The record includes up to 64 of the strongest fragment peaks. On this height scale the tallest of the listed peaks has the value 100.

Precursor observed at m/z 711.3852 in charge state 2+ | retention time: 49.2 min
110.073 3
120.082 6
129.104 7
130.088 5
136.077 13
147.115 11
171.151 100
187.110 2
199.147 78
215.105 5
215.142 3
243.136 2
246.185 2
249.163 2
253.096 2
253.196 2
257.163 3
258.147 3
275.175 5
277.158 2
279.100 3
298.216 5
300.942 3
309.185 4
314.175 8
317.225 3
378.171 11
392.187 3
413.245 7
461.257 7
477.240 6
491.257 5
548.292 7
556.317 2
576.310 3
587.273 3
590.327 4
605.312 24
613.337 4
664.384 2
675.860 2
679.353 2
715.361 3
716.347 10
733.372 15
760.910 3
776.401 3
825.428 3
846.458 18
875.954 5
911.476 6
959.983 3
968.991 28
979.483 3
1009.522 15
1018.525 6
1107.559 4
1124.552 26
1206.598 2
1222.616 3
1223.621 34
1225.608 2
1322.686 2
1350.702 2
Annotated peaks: 129.104 y1-H2O, 130.088 y1-NH3, 136.077 immonium Y, 147.115 y1, 171.151 a2, 187.110 int(VD-CO), 199.147 b2, 215.105 int(VD), 249.163 int(YL-CO), 257.163 y2-H2O, 258.147 y2-NH3, 275.175 y2, 277.158 int(YL), 279.100 int(DY), 298.216 b3, 314.175 int(VVD), 378.171 int(VDY), 392.187 int(DYL), 413.245 b4, 461.257 y3, 477.240 int(VVDY), 491.257 int(VDYL), 548.292 y4, 576.310 b5, 605.312 y5, 715.361 y6-H2O, 716.347 y6-NH3, 733.372 y6, 846.458 y7, 1009.522 y8, 1124.552 y9, 1206.598 y10-NH3, 1223.621 y10, 1322.686 y11
First choice: VVVDYLQGSWQK, 0.99
PTMs: none; Theoretical neutral mass: 1420.7351 Da; Error: +14.6 ppm; Share of listed intensity explained: 79%

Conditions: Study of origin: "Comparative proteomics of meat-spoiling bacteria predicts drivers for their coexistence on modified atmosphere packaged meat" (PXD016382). Protease used: trypsin. The spectra come from Q Exactive HF-X, and fragmentation was by HCD.